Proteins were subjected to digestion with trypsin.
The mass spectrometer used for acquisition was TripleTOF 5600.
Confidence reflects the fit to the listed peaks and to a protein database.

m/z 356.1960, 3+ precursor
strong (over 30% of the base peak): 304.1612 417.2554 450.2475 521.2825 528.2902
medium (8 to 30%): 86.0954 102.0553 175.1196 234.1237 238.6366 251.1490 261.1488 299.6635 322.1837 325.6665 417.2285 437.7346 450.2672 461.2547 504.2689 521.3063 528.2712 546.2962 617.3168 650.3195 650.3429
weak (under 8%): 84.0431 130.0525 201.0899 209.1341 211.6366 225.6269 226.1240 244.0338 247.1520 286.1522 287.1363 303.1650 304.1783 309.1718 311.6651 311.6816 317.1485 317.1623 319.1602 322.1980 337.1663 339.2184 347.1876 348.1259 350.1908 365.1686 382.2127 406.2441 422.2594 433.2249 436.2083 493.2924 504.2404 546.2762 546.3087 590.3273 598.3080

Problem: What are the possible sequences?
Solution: LHAQAELER, almost certain, 99%

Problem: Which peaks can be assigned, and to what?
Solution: 175.1196 [y1]; 304.1612 [y2]; 546.2962 [y4]; 617.3168 [y5]; 309.1718 [y5++]; 251.1490 [b2]; 322.1837 [b3]; 450.2475 [b4]; 225.6269 [b4++]; 521.2825 [b5]; 261.1488 [b5++]; 650.3195 [b6]; 325.6665 [b6++]; 382.2127 [b7++]; 286.1522 [y2-H2O]; 287.1363 [y2-NH3]; 528.2712 [y4-H2O]; 304.1783 [b3-H2O]; 433.2249 [b4-NH3]; 317.1485 [b6-NH3++]; 493.2924 [a5]; 350.1908 [parent-H2O+++]; 84.0431 [imm E-H2O]; 86.0954 [imm L/I]; 102.0553 [imm E]

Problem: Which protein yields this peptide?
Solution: Syncoilin (SYNC, Q9H7C4), residues 224 to 232.

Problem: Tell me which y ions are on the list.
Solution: y1, y2, y4 and y5.

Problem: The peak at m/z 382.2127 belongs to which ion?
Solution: m/z 382.2127 corresponds to b7++, i.e. the first 7 residues (LHAQAEL), charge 2+.